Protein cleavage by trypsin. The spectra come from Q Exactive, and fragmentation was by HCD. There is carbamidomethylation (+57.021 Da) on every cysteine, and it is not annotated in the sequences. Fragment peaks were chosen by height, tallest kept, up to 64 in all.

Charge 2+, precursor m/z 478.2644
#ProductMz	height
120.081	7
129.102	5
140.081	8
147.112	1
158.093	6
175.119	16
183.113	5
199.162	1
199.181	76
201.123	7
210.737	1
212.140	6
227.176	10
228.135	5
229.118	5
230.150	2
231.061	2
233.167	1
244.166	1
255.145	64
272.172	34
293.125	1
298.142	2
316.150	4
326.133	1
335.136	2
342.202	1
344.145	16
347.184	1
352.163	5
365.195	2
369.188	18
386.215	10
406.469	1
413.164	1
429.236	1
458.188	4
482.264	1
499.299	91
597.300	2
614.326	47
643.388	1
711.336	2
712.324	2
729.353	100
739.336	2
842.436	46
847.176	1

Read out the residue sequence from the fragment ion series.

The precursor sits at m/z 478.2644 with charge 2+, so the neutral mass is 954.514 Da.

y-ion ladder, read starting at the C-terminus, from H2O plus a proton (19.018):
y1 175.119: +156.101 = R
y2 272.172: +97.053 = P
y3 386.215: +114.043 = N
y4 499.299: +113.084 = L/I
y5 614.326: +115.027 = D
y6 729.353: +115.027 = D
y7 842.436: +113.083 = L/I
Whole peptide (MH+) minus the last y ion: 113.09 = L/I

b series, N-terminal end first, starting from the mass of a proton (1.007):
b2 227.176: +226.169 = tentatively L/I + L/I
b3 342.202: +115.026 = D

The spectrum is assigned to ILDDLNPR, calculated mass 954.513 Da. The mass differences alone cannot distinguish L from I.

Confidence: 0.99
Marked peaks: 158.09 [y1-NH3] | 175.12 [y1] | 199.18 [a2] | 201.12 [internal LD-CO] | 227.18 [b2] | 228.14 [internal LN] | 229.12 [internal LD] | 231.06 [internal DD] | 255.15 [y2-NH3] | 272.17 [y2] | 342.20 [b3] | 344.15 [internal LDD] | 369.19 [y3-NH3] | 386.22 [y3] | 458.19 [internal DDLN] | 499.30 [y4] | 597.30 [y5-NH3] | 614.33 [y5] | 711.34 [y6-H2O] | 712.32 [y6-NH3] | 729.35 [y6] | 842.44 [y7]